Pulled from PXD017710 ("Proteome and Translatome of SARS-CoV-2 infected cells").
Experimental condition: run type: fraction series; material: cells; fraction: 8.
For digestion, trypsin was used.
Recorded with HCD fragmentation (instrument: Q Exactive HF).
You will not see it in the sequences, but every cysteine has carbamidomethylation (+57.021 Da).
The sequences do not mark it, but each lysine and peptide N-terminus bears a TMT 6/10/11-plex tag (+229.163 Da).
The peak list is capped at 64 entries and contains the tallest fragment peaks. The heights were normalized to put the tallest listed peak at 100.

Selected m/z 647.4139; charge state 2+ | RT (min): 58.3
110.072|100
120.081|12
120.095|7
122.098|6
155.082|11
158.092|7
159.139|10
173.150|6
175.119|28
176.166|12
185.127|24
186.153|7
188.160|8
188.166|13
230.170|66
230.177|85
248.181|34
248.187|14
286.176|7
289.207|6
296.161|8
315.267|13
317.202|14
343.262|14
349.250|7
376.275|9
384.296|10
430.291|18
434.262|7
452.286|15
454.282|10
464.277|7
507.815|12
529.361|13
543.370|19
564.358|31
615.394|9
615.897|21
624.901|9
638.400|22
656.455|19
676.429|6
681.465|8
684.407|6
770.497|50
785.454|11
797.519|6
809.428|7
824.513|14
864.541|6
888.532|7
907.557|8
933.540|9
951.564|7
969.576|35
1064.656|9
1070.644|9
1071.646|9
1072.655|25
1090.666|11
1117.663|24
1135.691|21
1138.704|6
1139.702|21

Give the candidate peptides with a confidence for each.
{"SIILNHVIR": "confident, 99%"}

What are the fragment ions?
Imm-H: 110.072
y1-NH3: 158.092
y1: 175.119
tag ion: 230.170
a1: 289.207
b1: 317.202
b6++: 454.282
b3: 543.370
b4: 656.455
b5: 770.497
y7: 864.541
b6: 907.557

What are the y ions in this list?
y1 and y7.

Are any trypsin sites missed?
None.